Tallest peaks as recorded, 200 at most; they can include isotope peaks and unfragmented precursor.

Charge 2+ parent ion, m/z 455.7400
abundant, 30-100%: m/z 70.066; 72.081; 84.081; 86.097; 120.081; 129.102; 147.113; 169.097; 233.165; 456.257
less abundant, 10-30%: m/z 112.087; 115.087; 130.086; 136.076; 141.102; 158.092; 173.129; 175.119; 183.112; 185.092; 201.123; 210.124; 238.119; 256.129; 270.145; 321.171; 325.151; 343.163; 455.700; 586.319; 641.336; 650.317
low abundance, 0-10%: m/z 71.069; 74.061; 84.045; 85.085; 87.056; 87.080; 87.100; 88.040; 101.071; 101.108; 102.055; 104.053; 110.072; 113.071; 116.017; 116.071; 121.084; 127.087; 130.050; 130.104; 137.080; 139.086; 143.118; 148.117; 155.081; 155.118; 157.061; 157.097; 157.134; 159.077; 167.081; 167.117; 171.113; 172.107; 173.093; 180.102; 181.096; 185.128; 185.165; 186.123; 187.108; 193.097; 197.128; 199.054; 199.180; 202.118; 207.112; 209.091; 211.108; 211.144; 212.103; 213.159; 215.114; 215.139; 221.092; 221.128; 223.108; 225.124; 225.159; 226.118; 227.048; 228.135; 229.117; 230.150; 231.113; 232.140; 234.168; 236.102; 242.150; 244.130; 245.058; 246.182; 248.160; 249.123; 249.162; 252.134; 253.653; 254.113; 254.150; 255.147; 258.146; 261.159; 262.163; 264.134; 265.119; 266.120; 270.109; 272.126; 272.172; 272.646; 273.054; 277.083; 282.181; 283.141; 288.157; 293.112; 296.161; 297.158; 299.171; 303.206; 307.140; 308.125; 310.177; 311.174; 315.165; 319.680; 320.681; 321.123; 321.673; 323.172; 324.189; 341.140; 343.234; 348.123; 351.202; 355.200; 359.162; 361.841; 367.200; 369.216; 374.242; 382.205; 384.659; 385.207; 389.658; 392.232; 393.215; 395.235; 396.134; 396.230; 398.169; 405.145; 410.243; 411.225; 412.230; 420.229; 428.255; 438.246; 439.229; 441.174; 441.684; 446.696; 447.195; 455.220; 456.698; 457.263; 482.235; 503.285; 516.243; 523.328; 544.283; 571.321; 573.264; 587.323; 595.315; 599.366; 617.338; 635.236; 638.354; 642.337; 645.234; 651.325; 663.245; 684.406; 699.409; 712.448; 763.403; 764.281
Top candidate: FIM(ox)EAGVK [confident]
PTMs: oxidation on M3 | Elemental formula: C41H67N9O12S | Calculated mass: 909.4630 Da | Precursor mass error: +2.7 ppm | Matched intensity: 34% | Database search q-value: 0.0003 | Source protein: Cyclin-Q (CCNQ, Q8N1B3) | Location: 33-40 | Protein's organism: Homo sapiens | Precursor neutral mass: 909.465 Da | Stretches of unproven order: none
Explained peaks:
72.081  immonium V
84.045  immonium E-H2O
84.081  immonium K-NH3
85.085  immonium K-NH3 13C
86.097  immonium L/I
87.100  immonium L/I 13C
101.108  immonium K
102.055  immonium E
104.053  immonium M
120.081  immonium F
121.084  immonium F 13C
129.102  y(1)-H2O
130.086  y(1)-NH3
130.104  y(1)-H2O 13C
147.113  y(1)
148.117  y(1) 13C
228.135  AGV internal
233.165  a(2)
234.168  a(2) 13C
246.182  y(2)
261.159  b(2)
303.206  y(3)
348.123  M(ox)EA internal
374.242  y(4)
382.205  y(7)^2
405.145  M(ox)EAG internal
503.285  y(5)
586.319  y(6)-CH4SO
587.323  y(6)-CH4SO 13C
650.317  y(6)
651.325  y(6) 13C
699.409  y(7)-CH4SO
763.403  y(7)

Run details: This one is from Homo sapiens. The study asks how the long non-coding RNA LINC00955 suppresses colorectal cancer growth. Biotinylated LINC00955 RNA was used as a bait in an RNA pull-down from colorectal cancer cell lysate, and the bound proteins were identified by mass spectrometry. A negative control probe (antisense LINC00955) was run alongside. Peptides were generated by digestion with trypsin. Mass spectrometer: Q Exactive HF. Fragmentation method: HCD.